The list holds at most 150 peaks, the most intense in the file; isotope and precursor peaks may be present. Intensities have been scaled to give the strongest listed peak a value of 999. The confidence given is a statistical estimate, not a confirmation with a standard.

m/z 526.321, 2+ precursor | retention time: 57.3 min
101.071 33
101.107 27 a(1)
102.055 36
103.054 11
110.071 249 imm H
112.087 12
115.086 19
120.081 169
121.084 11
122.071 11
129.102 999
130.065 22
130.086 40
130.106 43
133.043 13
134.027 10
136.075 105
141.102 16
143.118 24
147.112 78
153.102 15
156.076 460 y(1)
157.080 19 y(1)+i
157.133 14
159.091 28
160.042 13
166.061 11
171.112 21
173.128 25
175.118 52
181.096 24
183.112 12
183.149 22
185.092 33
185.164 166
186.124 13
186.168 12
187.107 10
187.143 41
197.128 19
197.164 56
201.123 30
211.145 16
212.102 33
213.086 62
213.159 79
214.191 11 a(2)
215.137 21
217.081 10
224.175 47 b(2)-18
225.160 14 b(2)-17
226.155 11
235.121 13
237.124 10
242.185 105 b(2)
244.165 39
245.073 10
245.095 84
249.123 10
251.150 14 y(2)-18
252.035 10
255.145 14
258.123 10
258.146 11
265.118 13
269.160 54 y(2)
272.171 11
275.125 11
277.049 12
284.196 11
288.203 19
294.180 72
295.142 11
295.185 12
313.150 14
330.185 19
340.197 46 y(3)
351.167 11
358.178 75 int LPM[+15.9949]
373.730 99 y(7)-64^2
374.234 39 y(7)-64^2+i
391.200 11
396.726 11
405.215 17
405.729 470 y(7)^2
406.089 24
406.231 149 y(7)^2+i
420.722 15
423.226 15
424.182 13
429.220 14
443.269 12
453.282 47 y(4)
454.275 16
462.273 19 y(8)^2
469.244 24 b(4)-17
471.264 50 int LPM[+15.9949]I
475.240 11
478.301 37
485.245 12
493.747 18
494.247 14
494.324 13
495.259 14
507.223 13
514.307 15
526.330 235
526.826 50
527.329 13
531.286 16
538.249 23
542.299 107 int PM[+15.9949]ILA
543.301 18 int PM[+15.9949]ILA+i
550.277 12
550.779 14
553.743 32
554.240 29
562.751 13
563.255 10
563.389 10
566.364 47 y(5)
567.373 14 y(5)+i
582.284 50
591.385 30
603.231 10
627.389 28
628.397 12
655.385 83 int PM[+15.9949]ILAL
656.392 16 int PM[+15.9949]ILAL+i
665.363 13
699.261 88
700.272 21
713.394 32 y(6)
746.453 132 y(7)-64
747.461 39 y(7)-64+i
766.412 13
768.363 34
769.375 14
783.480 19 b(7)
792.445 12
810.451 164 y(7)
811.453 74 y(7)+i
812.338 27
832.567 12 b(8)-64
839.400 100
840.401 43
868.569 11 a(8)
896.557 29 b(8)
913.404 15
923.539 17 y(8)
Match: KLPM[+15.9949]ILALH (prob. 99%)
Calculated mass: 1050.6260 Da
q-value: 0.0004
Observed mass: 1050.627 Da
Cleavage: one end was not made by the enzyme

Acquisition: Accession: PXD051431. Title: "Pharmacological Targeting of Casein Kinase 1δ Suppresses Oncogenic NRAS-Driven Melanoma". The sample derives from Homo sapiens. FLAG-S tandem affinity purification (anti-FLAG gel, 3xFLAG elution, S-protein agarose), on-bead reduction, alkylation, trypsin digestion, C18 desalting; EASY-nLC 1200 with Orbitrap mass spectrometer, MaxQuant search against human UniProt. Enzyme: trypsin. Instrument = Q Exactive; fragmentation = HCD.